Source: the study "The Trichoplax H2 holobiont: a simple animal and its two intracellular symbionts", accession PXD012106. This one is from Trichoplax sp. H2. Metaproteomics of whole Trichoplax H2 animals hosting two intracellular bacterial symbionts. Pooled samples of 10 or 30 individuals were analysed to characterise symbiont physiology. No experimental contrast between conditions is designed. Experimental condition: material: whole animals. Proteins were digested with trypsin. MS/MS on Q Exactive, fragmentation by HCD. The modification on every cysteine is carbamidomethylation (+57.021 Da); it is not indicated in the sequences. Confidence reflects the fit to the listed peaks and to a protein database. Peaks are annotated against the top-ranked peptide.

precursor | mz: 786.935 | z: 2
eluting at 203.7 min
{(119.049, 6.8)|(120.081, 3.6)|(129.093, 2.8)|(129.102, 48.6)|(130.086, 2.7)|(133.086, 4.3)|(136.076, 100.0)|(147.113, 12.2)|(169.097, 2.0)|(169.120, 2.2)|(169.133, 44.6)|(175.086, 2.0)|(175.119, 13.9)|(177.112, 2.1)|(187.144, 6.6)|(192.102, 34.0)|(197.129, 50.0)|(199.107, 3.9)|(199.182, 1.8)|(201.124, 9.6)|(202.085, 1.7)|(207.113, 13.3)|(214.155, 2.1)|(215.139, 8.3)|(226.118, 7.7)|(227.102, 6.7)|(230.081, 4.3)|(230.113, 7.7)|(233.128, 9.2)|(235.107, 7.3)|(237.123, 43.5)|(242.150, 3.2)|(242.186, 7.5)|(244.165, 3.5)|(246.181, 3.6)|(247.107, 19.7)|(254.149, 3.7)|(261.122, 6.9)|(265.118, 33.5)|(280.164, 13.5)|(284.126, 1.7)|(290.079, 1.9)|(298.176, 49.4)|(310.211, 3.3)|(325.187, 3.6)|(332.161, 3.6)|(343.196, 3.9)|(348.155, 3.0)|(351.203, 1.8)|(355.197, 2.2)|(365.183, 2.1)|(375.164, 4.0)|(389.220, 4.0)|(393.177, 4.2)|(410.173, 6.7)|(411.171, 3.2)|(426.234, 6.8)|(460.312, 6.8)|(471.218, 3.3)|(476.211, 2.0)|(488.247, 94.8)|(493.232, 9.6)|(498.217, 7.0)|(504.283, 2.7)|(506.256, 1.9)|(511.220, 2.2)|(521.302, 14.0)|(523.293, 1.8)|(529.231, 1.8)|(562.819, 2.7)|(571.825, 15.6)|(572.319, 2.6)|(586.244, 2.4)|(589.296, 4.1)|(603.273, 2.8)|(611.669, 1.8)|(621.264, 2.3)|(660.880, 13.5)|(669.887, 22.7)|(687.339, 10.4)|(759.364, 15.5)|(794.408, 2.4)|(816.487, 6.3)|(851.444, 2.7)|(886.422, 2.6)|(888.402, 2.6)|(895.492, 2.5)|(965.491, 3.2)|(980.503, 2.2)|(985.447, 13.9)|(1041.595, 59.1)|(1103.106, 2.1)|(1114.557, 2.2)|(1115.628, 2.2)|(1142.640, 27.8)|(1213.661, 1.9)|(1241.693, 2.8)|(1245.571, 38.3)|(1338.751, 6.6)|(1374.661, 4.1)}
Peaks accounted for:
y1 +K: 147.11
y2 +V: 246.18
y4 +TL: 460.31
y7 +LQD: 816.49
y9 +PQ: 1041.60
y9²⁺: 521.30
y10 +T: 1142.64
y10²⁺: 571.83
y12 +PV: 1338.75
y12²⁺: 669.89
b2 +YA: 235.11
b3 +P: 332.16
y1-H2O: 129.10
y1-NH3: 130.09
y10-H2O²⁺: 562.82
y12-H2O²⁺: 660.88
a2: 207.11
internal PVT-H2O: 280.16
internal PVT: 298.18
internal VTPQ: 426.23
imm. Y: 136.08
Interpretation: YAPVTPQLQDTLVK - confident
Bond coverage: 8 of 13
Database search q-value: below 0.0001
Measured neutral mass: 1571.855 Da
Residues whose order the peaks leave open: Y1-A2, P6-Q7, L8-D10, T11-L12